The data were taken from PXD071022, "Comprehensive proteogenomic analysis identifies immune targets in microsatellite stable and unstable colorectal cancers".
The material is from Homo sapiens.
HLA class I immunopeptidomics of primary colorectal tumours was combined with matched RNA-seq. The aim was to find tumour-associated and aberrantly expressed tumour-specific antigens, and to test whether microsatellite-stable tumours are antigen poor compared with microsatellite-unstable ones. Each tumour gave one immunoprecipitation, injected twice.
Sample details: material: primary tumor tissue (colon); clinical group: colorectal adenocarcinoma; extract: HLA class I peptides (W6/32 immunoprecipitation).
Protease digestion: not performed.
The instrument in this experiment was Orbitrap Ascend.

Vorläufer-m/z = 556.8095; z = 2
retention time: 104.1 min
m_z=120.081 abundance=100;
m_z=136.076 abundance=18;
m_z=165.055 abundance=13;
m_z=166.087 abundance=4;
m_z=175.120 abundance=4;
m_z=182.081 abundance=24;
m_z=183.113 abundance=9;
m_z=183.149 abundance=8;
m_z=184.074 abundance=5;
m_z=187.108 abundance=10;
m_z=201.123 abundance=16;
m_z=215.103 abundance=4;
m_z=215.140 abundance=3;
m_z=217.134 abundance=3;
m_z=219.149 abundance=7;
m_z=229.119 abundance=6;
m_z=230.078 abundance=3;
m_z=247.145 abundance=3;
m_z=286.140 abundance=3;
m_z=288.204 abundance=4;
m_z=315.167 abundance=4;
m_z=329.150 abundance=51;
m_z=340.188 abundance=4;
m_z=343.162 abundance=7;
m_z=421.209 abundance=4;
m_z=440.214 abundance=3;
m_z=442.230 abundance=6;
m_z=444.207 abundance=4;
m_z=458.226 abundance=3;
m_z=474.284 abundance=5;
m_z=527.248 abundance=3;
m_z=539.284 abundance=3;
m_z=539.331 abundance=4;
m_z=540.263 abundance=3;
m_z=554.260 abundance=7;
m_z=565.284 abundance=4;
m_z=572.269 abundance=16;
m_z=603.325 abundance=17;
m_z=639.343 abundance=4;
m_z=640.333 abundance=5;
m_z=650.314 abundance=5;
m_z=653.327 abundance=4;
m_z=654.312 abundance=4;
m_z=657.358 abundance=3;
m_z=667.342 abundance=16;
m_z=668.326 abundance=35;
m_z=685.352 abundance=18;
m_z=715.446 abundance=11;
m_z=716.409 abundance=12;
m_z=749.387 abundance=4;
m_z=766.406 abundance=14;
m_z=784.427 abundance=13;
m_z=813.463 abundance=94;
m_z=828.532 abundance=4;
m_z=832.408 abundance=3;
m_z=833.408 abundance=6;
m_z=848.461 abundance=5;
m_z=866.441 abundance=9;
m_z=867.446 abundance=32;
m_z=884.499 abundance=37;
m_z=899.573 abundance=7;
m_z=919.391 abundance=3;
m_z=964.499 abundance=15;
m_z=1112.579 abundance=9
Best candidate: EVAPLEWLR, probability 0.99
PTMs: none; Theoretical neutral mass: 1111.6026 Da; Mass error: +1.7 ppm; Explained intensity: 26%; Backbone bonds with an ion: 7 of 8; Organism: Homo sapiens; Measured neutral mass: 1111.604 Da; Order not shown by the fragments: E1-V2
Fragment ions:
- y(1), 175.120
- a(2), 201.123
- b(2), 229.119
- y(2), 288.204
- int PLE, 340.188
- y(3), 474.284
- y(4), 603.325
- b(6), 639.343
- y(5), 716.409
- y(6), 813.463
- y(7), 884.499
Another precursor seems to contribute: DVALSQIVRL (2+, m/z 557.34): b(2) 215.103, b(3) 286.140, y(6) 715.446, y(7) 828.532, y(8) 899.573